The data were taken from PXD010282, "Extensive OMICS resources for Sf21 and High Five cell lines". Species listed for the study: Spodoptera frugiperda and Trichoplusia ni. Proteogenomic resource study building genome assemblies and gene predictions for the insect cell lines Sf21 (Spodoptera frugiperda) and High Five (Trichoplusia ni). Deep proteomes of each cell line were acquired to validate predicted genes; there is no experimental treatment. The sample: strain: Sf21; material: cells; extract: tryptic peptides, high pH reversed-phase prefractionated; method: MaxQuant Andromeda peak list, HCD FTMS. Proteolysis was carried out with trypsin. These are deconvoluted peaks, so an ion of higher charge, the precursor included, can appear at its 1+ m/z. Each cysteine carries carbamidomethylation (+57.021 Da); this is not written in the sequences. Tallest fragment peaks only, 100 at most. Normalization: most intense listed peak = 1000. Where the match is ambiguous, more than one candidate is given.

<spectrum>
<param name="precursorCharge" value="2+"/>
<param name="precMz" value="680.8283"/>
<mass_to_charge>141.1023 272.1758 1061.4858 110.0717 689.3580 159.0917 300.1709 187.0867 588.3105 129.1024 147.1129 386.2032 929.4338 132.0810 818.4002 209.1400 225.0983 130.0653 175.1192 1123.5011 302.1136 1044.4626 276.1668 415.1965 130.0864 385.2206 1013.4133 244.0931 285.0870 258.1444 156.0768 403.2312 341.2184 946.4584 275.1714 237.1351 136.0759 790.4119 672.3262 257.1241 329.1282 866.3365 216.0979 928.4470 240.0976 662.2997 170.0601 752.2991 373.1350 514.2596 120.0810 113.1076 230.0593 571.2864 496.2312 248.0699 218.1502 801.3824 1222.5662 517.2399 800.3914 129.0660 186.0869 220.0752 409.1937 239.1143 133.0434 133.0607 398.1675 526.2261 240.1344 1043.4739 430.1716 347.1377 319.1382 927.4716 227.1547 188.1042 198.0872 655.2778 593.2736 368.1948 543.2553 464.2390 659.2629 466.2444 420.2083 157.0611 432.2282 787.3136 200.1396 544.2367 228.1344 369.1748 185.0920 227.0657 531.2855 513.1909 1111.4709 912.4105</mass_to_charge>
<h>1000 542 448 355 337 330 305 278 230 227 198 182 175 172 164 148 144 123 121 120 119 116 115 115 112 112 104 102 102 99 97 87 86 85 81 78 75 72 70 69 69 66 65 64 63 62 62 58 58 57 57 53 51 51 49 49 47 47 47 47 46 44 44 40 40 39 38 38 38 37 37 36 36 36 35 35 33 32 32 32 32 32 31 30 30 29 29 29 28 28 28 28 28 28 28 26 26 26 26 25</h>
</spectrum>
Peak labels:
147.11 → y1
275.17 → y2
403.23 → y3
531.29 → y4
588.31 → y5
689.36 → y6
818.40 → y7
946.46 → y8
1061.49 → y9
300.17 → b2
415.20 → b3
543.26 → b4
129.10 → y1-18
130.09 → y1-17
258.14 → y2-17
385.22 → y3-18
386.20 → y3-17
514.26 → y4-17
571.29 → y5-17
800.39 → y7-18
928.45 → y8-18
929.43 → y8-17
1043.47 → y9-18
1044.46 → y9-17
526.23 → b4-17
655.28 → b5-17
272.18 → a2
186.09 → int GQ
216.10 → int DQ-28
244.09 → int DQ
257.12 → int QQ
302.11 → int WD
373.14 → int DQE
430.17 → int WDQ
159.09 → imm(W)
Possible peptides:
#1 LWDQETGQQQK - 99%
PTMs: none; Formula: C58H89N17O21; Monoisotopic mass: 1359.6419 Da; Bond coverage: 9 of 10; Stretches of unproven order: L1-W2